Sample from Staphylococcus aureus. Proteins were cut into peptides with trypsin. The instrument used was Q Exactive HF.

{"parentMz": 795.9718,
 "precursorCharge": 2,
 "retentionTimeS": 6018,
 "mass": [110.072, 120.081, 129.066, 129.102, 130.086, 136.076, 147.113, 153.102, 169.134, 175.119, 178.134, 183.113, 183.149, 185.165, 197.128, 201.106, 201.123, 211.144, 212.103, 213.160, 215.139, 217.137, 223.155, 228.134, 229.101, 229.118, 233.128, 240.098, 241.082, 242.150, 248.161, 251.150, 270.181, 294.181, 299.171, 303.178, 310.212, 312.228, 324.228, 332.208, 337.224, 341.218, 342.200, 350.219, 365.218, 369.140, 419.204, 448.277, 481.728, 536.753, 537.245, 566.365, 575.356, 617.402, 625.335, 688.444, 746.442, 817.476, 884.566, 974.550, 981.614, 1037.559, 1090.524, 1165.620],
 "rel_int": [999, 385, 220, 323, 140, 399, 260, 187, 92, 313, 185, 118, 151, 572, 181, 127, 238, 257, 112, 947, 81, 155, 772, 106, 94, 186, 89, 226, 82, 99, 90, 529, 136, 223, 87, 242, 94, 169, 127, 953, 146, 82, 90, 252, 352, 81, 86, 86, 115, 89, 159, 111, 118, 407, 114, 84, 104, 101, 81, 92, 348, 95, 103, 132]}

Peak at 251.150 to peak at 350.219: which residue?
Observed difference: 99.069. Matching residue: valine (V). Residue mass: 99.068.

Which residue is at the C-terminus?
The residue is lysine (K).

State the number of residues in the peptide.
It contains 14 residues.

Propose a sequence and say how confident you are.
HIVPYPPGIPIIFK, 99%

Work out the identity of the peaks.
- y_1, 147.113
- y_2, 294.181
- y_5, 617.402
- y_8, 884.566
- y_9, 981.614
- b_2, 251.150
- b_3, 350.219
- b_9, 974.550
- y_1-H2O, 129.102
- y_1-NH3, 130.086
- b_3-H2O, 332.208
- a_2, 223.155
- int VP-CO, 169.134
- int IP-CO, 183.149
- int VP, 197.128
- int IP, 211.144
- int IVP, 310.212
- int IPI, 324.228
- int PPGI, 365.218
- int PPGIPI, 575.356
- int PYPPGI, 625.335
- imm. H, 110.072
- imm. F, 120.081
- imm. Y, 136.076
Looks chimeric with: VLVLGAGYAGLQTVTK (2+, m/z 795.46): b_2 213.160, y_2 248.161, b_3 312.228, y_4 448.277, y_7 746.442, y_8 817.476, y_10 1037.559, y_12 1165.620